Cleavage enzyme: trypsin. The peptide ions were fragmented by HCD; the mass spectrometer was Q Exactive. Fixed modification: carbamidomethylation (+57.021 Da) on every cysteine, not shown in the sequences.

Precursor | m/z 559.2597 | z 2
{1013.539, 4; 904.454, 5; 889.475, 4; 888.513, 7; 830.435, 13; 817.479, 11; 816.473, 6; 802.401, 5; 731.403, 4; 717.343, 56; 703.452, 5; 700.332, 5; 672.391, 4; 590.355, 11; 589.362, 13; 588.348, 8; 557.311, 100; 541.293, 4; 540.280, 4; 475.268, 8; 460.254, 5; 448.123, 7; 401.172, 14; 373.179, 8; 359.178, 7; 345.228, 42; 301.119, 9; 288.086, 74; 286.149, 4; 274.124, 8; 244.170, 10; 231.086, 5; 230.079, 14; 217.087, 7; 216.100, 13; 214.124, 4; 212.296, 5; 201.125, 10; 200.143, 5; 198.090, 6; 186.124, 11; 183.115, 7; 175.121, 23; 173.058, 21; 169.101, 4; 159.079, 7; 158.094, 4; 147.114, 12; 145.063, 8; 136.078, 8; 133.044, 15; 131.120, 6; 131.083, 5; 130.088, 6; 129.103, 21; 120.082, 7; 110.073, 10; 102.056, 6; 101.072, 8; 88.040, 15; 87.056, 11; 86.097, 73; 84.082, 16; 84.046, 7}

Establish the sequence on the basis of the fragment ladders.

Precursor m/z 559.2597 at 2+ works out to 1116.505 Da neutral mass.

y series, C-terminal residue first, counted from water plus a proton (19.018):
y1 175.121: +156.103 = R
y3 345.228: +170.107 = tentatively A + V, or G + L/I, order unknown
y4 460.254: +115.026 = D
y5 557.311: +97.057 = P
y6 717.343: +160.032 = C(+57.02)
y7 830.435: +113.092 = L/I
Difference between MH+ and the last y ion: 287.08 = unidentified residues

From a start of one proton (1.007), the b ions read from the N-terminal end:
b2 173.058: +172.051 = tentatively D + G, order unknown
b3 288.086: +115.028 = D
b4 401.172: +113.086 = L/I

These steps get as far as [gap 172.051]DLCPD[gap 170.107]R, leaving the gaps open. I and L are not distinguished.

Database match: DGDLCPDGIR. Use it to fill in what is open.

DG weighs 172.048, for the gap of 172.051.
GI weighs 170.106, for the gap of 170.107.
The whole peptide comes to 1116.487 Da, against 1116.505 measured.

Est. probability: 99%
Assignments: 557.311 [y5]; 288.086 [b3]; 86.097 [immonium L/I]; 717.343 [y6]; 345.228 [y3]; 175.121 [y1]; 173.058 [b2]; 88.040 [a1]; 133.044 [immonium C(cam)]; 401.172 [b4]; 830.435 [y7]; 145.063 [a2]; 373.179 [a4]; 274.124 [internal LC]; 359.178 [y6++]; 460.254 [y4]; 158.094 [y1-NH3]; 540.280 [y5-NH3]